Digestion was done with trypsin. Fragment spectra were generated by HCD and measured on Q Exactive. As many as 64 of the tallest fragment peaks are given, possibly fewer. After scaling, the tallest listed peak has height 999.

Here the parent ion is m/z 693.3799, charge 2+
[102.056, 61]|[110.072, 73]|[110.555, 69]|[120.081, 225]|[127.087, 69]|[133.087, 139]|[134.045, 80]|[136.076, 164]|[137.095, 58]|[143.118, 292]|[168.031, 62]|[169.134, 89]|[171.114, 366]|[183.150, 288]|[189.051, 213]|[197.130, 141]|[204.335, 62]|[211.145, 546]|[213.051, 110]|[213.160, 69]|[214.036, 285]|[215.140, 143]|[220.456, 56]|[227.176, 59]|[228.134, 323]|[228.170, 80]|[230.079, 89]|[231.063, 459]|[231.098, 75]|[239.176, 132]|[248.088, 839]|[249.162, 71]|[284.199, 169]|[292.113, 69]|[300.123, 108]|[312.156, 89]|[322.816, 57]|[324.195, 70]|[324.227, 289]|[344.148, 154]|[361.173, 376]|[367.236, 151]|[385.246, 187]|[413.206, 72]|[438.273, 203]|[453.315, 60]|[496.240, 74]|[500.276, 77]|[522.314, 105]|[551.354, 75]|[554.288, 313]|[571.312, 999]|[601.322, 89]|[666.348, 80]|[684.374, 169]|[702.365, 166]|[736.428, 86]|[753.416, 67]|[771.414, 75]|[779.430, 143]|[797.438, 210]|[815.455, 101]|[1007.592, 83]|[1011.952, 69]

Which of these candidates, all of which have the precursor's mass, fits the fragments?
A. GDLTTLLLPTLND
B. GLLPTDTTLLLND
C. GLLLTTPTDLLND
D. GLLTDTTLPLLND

The answer is D. The matched b and y ions number 4 for A, 5 for B, 5 for C and 11 for D.

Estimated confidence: almost certain, 99%
Assigned peaks: 134.045 = y1, 143.118 = a2, 171.114 = b2, 183.150 = internal-LP-CO, 197.130 = internal-LT-H2O, 211.145 = internal-LP, 215.140 = internal-LT, 227.176 = internal-LL, 228.134 = internal-LN, 230.079 = y2-H2O, 231.063 = y2-NH3, 248.088 = y2, 284.199 = b3, 324.227 = internal-LPL, 344.148 = y3-NH3, 361.173 = y3, 367.236 = b4-H2O, 385.246 = b4, 438.273 = internal-PLLN, 500.276 = b5, 554.288 = y5-NH3, 571.312 = y5, 601.322 = b6, 684.374 = p-H2O^2+, 702.365 = b7, 797.438 = b8-H2O, 815.455 = b8